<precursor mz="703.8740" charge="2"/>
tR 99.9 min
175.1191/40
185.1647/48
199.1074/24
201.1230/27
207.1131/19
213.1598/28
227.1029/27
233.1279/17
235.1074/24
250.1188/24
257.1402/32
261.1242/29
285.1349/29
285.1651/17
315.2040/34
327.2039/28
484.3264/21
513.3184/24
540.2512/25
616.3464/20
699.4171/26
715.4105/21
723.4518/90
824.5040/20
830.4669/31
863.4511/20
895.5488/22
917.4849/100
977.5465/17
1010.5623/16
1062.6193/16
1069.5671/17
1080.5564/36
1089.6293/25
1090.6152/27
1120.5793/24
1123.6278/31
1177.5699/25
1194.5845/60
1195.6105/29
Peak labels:
y1	175.1191
y4	484.3264
y6	699.4171
y7	830.4669
y8	917.4849
y9	1080.5564
y10	1194.5845
b2	213.1598
b3	327.2039
y10-NH3	1177.5699
a2	185.1647
First choice: IVNYSMTNPIVR
Est. probability: 0.99
Formula: C62H103N17O18S; Calculated mass: 1405.7388 Da; Mass error: -3.8 ppm; Matched intensity: 37%; Backbone bonds with an ion: 7 of 11; From protein: Mechanosensitive ion channel (aq_1013, O67128); Location: 314-325; Protein's organism: Aquifex aeolicus; Residues the ladder does not order: I1-V2, T7-N8, P9-V11

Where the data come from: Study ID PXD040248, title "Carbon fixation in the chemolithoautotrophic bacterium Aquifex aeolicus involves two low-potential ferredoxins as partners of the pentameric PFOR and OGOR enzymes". The sample material stems from Aquifex aeolicus. Protein cleavage by trypsin. MS2 spectra: HCD, acquired on Q Exactive.